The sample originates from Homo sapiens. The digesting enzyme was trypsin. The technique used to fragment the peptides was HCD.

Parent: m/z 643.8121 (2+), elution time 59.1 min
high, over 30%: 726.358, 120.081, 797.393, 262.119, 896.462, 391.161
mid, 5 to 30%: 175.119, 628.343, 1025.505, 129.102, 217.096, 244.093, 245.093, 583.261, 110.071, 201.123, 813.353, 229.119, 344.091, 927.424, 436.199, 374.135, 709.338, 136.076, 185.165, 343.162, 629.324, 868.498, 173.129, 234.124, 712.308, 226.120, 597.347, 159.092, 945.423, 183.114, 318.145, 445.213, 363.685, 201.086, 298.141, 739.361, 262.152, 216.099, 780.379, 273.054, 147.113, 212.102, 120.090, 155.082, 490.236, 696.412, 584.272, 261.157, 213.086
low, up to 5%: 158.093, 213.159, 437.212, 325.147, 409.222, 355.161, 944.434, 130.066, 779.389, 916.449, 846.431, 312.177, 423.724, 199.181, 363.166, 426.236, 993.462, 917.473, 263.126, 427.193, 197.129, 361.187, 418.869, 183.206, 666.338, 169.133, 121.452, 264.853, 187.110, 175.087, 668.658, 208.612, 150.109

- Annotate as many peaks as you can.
  175.119 is y1 +R, 262.152 is y2 +S, 409.222 is y3 +F, 726.358 is y6 +PGY, 363.685 is y6²⁺, 797.393 is y7 +A, 896.462 is y8 +V, 1025.505 is y9 +E, 262.119 is b2 +FN, 391.161 is b3 +E, 490.236 is b4 +V, 158.093 is y1-NH3, 709.338 is y6-NH3, 779.389 is y7-H2O, 780.379 is y7-NH3, 245.093 is b2-NH3, 374.135 is b3-NH3, 234.124 is a2, 363.166 is a3, 155.082 is internal PG, 201.123 is internal EV-CO, 216.099 is internal NE-CO, 226.120 is internal APG, 229.119 is internal EV, 244.093 is internal NE, 318.145 is internal PGY, 343.162 is internal NEV, 120.081 is imm(F), 136.076 is imm(Y)

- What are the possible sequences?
  FNEVAPGYFSR
Conf.: secure

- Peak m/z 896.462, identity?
  The peak at m/z 896.462 is assigned to y8, which represents the last 8 residues (VAPGYFSR), charge 1+.

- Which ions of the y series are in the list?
  y1, y2, y3, y6, y7, y8 and y9.

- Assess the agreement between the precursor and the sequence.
  We calculate m/z 643.8118, so the error is +0.4 ppm.